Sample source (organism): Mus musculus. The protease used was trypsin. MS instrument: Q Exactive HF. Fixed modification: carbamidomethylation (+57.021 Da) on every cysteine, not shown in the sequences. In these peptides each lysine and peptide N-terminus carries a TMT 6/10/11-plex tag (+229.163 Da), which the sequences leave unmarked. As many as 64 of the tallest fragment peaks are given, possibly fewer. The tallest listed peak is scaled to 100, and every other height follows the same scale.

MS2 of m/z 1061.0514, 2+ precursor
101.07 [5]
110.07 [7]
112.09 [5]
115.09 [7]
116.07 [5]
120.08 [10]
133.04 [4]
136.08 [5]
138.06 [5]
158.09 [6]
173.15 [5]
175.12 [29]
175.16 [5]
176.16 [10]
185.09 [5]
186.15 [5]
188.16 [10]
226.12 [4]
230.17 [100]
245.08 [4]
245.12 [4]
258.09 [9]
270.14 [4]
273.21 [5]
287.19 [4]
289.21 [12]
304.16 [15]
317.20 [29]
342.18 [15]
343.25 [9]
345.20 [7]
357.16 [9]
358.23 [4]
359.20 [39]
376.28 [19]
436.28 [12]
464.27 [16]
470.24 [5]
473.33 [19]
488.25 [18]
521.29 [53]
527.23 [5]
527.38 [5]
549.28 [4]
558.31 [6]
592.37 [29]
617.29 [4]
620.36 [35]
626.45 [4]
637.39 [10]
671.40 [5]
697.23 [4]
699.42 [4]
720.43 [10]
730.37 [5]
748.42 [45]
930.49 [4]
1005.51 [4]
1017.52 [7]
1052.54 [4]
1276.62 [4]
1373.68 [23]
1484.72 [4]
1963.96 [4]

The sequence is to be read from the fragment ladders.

For precursor m/z 1061.0514 and charge 2+: neutral mass 2120.088 Da.

Reading from the C-terminal end, the y series starts at water plus a proton (19.018):
y1 175.12: +156.10 = R
y3 359.20: +184.08 = a gap (could be P + S, in either order)
y4 488.25: +129.05 = E
y5 617.29: +129.04 = E
y6 730.37: +113.08 = L/I
y8 930.49: +200.12 = a gap (could be L/I + S, or T + V, in either order)
y9 1017.52: +87.03 = S
y11 1276.62: +259.10 = a gap (could be C(+57.02) + V, or M + Q, in either order)
y12 1373.68: +97.06 = P
Beyond the last y ion, up to the whole peptide (MH+): 747.42 = an unread stretch

b series, read from the N-terminus, beginning at a proton (1.007):
b1 317.20: +316.19 = S with the terminal +229.16
b2 464.27: +147.07 = F
b3 521.29: +57.02 = G
b4 620.36: +99.07 = V
b5 748.42: +128.06 = Q
b7 1005.51: +257.09 = a gap (could be C(+57.02) + P, or E + Q, in either order)

From b 1005.51, y 1276.62 and the neutral mass: 160.03 = C(+57.02)
From b 1005.51, y 1017.52 and the neutral mass: 99.07 = V

That gives SFGVQPCVS[gap 200.12]LEE[gap 184.08]R; these steps do not settle the rest. L is written for L/I.

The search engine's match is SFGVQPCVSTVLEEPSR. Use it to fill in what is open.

Gap 200.12 -> TV (200.116)
Gap 184.08 -> PS (184.085)
The peptide's calculated mass is 2120.077 Da.

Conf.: 99%
Explained peaks: 101.07 -> Imm-Q; 112.09 -> Imm-R-NH3; 120.08 -> Imm-F; 133.04 -> Imm-C(cam); 158.09 -> y1-NH3; 175.12 -> y1; 185.09 -> internal PS; 226.12 -> internal QP; 230.17 -> tag ion; 245.12 -> y2-NH3; 258.09 -> internal PC; 289.21 -> a1; 317.20 -> b1; 342.18 -> y3-NH3; 357.16 -> internal PCV; 359.20 -> y3; 436.28 -> a2; 464.27 -> b2; 470.24 -> y4-H2O; 488.25 -> y4; 521.29 -> b3; 592.37 -> a4; 617.29 -> y5; 620.36 -> b4; 720.43 -> a5; 730.37 -> y6; 748.42 -> b5; 930.49 -> y8; 1005.51 -> b7; 1017.52 -> y9; 1052.54 -> prec-NH3++; 1276.62 -> y11; 1373.68 -> y12; 1484.72 -> y13-NH3